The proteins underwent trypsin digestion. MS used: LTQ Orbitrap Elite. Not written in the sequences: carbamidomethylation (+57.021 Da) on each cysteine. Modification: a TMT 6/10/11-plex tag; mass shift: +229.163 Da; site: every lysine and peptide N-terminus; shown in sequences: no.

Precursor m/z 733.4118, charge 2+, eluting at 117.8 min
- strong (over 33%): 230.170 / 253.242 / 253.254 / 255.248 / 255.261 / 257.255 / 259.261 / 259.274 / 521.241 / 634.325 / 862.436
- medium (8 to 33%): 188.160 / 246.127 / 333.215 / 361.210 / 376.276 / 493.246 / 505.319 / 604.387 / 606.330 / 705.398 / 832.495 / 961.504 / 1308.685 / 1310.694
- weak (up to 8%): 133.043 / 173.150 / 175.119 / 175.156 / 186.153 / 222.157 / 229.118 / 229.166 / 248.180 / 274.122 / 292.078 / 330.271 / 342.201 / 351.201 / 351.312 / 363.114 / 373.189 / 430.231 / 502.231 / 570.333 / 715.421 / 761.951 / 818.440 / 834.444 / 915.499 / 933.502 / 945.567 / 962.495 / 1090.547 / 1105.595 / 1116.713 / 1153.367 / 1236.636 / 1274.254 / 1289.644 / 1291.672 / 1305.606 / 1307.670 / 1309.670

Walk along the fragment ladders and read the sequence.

Neutral mass 1464.809 Da (precursor m/z 733.4118, 2+).

Reading from the C-terminal end, the y series starts at water plus a proton (19.018):
y1 376.276: +357.258 = K(+229.16)
y2 505.319: +129.043 = E
y3 604.387: +99.068 = V
y5 832.495: +228.108 = a gap that could be D + L/I, or E + V, or M + P
From the final y ion to the full peptide (MH+): 633.32 = a gap (residues unknown)

With a proton (1.007) as the starting point, the b ladder from the N-terminus reads:
b1 361.210: +360.203 = M with the terminal +229.16
b2 521.241: +160.031 = C(+57.02)
b3 634.325: +113.084 = L/I
b5 862.436: +228.111 = a gap that could be D + L/I, or E + V, or M + P
b6 961.504: +99.068 = V
b7 1090.547: +129.043 = E
From the final b ion to the full peptide (MH+, water subtracted): 357.26 = K(+229.16)

Partial sequence: MCL<228.111>VEK. L stands for leucine or isoleucine, which have the same mass.

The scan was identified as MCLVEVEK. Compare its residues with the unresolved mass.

228.111 = VE (calculated 228.111)
The whole peptide comes to 1464.809 Da, against 1464.809 measured.

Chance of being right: 99%
Explained peaks: {"C(cam) immonium": 133.043, "whole tag": 230.170, "a1": 333.215, "int LVE": 342.201, "b1": 361.210, "int CLV": 373.189, "y1": 376.276, "a2": 493.246, "int CLVE": 502.231, "y2": 505.319, "b2": 521.241, "y3": 604.387, "a3": 606.330, "b3": 634.325, "y4-18": 715.421, "y5": 832.495, "a5": 834.444, "b5": 862.436, "b6": 961.504, "b7": 1090.547}